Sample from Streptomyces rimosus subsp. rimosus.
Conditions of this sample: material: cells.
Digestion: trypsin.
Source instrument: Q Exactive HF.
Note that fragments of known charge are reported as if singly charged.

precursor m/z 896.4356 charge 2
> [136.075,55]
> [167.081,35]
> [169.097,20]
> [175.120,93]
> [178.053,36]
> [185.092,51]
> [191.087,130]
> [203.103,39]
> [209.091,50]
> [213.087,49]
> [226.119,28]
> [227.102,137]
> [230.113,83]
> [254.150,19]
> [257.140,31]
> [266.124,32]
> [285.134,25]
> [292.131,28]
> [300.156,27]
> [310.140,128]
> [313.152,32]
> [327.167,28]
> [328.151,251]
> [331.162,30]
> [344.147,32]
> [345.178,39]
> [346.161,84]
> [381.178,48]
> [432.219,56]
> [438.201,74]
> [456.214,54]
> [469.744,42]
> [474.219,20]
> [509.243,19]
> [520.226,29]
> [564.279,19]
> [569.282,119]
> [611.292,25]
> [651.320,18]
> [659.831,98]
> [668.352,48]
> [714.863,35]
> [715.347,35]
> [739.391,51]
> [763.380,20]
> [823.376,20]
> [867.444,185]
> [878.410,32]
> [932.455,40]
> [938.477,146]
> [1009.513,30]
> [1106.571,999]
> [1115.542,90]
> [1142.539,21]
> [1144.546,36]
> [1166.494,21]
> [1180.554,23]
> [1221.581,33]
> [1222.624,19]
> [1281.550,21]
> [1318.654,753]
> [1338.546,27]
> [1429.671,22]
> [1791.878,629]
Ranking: {"(+42.01)-TTTQPDPAAGAAVHAADR": "99%"}
Modified residues: acetylation on the N-terminus
Share of listed intensity explained: 71%
Bond coverage: 12 of 17
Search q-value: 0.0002
Source protein: 5-aminovalerate aminotransferase DavT (davT2, A0ABY3Z3T2)
Protein positions: 2-19
Species: Streptomyces rimosus
Fragment matches:
169.10,PA internal
175.12,y1+
185.09,PD-CO internal
203.10,TT internal
213.09,PD internal
226.12,QP internal
227.10,b2-H2O+
230.11,TQ internal
310.14,PDP internal
313.15,TTQ-H2O internal
327.17,TQP internal
328.15,b3-H2O+
331.16,TTQ internal
346.16,b3+
381.18,PDPA internal
432.22,y4+
438.20,QPDP internal
456.21,b4-H2O+
469.74,y10++
474.22,b4+
569.28,y5+
611.29,y13++
651.32,y6-NH3+
659.83,y14++
668.35,y6+
714.86,y15-H2O++
715.35,y15-NH3++
739.39,y7+
867.44,y9+
938.48,y10+
1009.51,y11+
1106.57,y12+
1221.58,y13+
1318.65,y14+
1429.67,y15-NH3+